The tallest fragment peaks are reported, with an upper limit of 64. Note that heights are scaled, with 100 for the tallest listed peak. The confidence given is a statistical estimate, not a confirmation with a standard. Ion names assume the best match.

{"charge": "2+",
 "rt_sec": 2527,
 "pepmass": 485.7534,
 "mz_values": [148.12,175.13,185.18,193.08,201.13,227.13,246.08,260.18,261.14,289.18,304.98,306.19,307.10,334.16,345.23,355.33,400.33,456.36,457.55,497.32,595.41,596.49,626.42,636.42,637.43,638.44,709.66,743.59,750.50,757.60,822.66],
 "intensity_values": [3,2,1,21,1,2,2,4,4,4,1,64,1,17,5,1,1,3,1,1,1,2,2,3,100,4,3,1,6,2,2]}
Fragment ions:
- 175.13: y1
- 345.23: y3
- 637.43: y5
- 750.50: y6
- 334.16: b2
- 497.32: b3
- 456.36: y4-18
- 193.08: a1
- 306.19: a2
- 638.44: y5 iso1
Call: [Carbamidomethyl]-YLYEVAR
Reliability: 85%
Mods: carbamidomethylation on the N-terminus; Formula: C45H67N11O13; Monoisotopic mass: 969.4920 Da; Precursor error: +0.3 ppm; Matched intensity: 84%; Backbone bonds with an ion: 5 of 6; Measured neutral mass: 969.492 Da; Residues whose order the peaks leave open: V5-A6

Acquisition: The biological material was derived from Ovis aries. The sample: strain: Ile-de-France; material: granulosa cells from preovulatory follicles; fraction: gel band 3. The protein sample was treated with trypsin for digestion. Acquisition instrument: LTQ Orbitrap Velos. Fragment masses are of low resolution, good to about 0.5 m/z.